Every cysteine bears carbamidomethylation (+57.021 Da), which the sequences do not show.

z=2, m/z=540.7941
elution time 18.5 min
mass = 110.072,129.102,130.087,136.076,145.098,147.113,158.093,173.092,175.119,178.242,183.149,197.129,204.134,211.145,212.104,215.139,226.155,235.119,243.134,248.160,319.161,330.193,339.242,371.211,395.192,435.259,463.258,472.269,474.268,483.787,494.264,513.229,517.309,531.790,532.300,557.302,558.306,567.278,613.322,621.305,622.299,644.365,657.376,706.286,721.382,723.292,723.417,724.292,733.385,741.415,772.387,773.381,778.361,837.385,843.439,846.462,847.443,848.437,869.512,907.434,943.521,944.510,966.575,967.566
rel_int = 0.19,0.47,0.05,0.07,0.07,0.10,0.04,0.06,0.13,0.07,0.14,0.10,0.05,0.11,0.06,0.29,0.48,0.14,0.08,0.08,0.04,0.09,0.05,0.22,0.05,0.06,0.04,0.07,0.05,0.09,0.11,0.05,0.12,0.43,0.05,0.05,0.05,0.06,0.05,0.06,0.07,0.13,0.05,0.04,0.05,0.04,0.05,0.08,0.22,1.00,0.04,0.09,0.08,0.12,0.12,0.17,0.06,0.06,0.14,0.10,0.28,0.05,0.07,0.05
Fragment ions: 175.119 [y_1], 517.309 [y_5], 733.385 [y_7], 846.462 [y_8], 943.521 [y_9], 472.269 [y_9++], 235.119 [b_2], 158.093 [y_1-NH3], 463.258 [y_9-H2O++], 330.193 [b_3-H2O], 531.790 [p-H2O++], 110.072 [H immonium]
Peptide matches:
1) HPLTDTGLAR 99%
Mods: none | Theoretical neutral mass: 1079.5724 Da | Mass error: +1.2 ppm | Backbone bonds with an ion: 5 of 9 | Residues the ladder does not order: T4-D5, T6-A9

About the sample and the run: The sample originates from Moorella thermoacetica ATCC 39073. Sample conditions: strain: ATCC 39073. The proteins had been digested by trypsin. MS2 spectra: HCD, acquired on Orbitrap Fusion Lumos.